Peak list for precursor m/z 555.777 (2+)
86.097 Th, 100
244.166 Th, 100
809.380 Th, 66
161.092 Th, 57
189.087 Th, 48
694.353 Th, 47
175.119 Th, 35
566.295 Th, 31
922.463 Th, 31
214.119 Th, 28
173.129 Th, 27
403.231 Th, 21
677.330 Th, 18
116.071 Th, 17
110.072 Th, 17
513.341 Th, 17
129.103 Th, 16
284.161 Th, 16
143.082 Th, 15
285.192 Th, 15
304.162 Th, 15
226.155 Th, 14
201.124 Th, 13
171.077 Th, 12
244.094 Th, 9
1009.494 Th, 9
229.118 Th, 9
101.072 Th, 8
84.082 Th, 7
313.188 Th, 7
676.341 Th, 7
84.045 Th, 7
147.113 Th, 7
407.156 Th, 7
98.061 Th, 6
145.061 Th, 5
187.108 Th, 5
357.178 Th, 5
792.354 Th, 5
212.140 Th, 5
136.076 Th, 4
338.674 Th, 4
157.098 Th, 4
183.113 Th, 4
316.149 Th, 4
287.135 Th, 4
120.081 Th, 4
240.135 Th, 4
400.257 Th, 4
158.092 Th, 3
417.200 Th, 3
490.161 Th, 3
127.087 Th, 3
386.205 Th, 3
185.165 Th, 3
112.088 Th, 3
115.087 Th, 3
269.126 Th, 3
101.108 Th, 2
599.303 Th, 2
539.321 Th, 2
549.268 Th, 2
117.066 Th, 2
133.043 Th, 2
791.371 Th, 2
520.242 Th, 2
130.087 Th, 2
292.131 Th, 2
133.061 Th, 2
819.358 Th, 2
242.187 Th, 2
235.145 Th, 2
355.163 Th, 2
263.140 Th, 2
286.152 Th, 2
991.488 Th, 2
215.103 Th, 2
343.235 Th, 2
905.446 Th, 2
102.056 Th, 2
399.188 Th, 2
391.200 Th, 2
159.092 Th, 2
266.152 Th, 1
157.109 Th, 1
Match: TSLDQYVER - 0.99
Monoisotopic mass: 1109.5353 Da; Organism: Homo sapiens; Precursor neutral mass: 1109.539 Da; Order not fixed by the main ion series: none
Fragment assignments: y1 = 175.119 | y2 = 304.162 | y3 = 403.231 | y4 = 566.295 | y5 = 694.353 | y6 = 809.380 | y7 = 922.463 | y8 = 1009.494 | b2 = 189.087 | b4 = 417.200 | y1-H2O = 157.109 | y1-NH3 = 158.092 | y2-H2O = 286.152 | y2-NH3 = 287.135 | y3-NH3 = 386.205 | y4-NH3 = 549.268 | y5-H2O = 676.341 | y5-NH3 = 677.330 | y5-H2O++ = 338.674 | y6-H2O = 791.371 | y6-NH3 = 792.354 | y7-NH3 = 905.446 | y8-H2O = 991.488 | b2-H2O = 171.077 | b3-H2O = 284.161 | b4-H2O = 399.188 | a2 = 161.092 | internal-SL-CO = 173.129 | internal-SL-H2O = 183.113 | internal-SL = 201.124 | internal-LD = 229.118 | internal-YV-CO = 235.145 | internal-DQ = 244.094 | internal-YV = 263.140 | internal-QY = 292.131 | internal-SLD = 316.149 | internal-LDQ = 357.178 | internal-QYV = 391.200 | internal-DQY = 407.156 | internal-LDQY = 520.242 | immonium E-H2O = 84.045 | immonium L/I = 86.097 | immonium Q = 101.072 | immonium E = 102.056 | immonium R-NH3 = 112.088 | immonium Y = 136.076

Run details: Sample species: Homo sapiens. Sample conditions: material: lung tissue; clinical group: lung squamous cell carcinoma tumor; method: label-free LC-MS/MS, Q Exactive, basic reversed-phase fractionation; fraction: bRPLC fraction 03. Fragmented using HCD.